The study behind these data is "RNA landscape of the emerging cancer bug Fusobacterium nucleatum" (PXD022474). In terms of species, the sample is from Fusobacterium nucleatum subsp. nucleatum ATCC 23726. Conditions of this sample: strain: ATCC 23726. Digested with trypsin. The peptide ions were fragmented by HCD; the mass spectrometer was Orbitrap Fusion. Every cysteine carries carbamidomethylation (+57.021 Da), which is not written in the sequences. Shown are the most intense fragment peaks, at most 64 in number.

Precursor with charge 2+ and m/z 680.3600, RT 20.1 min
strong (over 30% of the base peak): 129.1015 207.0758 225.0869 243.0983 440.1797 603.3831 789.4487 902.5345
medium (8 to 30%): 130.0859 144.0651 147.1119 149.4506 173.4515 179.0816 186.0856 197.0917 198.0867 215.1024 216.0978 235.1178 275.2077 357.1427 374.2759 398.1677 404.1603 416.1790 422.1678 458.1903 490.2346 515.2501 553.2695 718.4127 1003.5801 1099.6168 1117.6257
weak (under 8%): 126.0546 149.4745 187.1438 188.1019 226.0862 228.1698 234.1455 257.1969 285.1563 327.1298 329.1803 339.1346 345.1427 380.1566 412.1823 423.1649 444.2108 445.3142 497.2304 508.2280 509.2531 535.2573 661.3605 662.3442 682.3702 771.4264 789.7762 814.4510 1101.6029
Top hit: [Acetyl]-EANTIADGTAVKK
ID confidence: probable
Chemical formula: C57H98N16O22; Mass error: +0.9 ppm; Intensity explained: 65%; Bond coverage: 10 of 12; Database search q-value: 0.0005; From protein: threonine ammonia-lyase (ilvA, D5RDB3); Residues: 223-235; Organism: Fusobacterium nucleatum
Peak labels:
129.1015 → y1-H2O
130.0859 → y1-NH3
144.0651 → a1
147.1119 → y1
188.1019 → internal NT-CO
198.0867 → internal NT-H2O
215.1024 → a2
216.0978 → internal NT
225.0869 → b2-H2O
228.1698 → internal VK
243.0983 → b2
257.1969 → y2-H2O
275.2077 → y2
329.1803 → internal NTI
339.1346 → b3-H2O
345.1427 → internal ADGT
357.1427 → b3
374.2759 → y3
440.1797 → b4-H2O
445.3142 → y4
458.1903 → b4
553.2695 → b5-H2O
603.3831 → y6
718.4127 → y7
789.4487 → y8
902.5345 → y9
1003.5801 → y10
1099.6168 → y11-H2O
1117.6257 → y11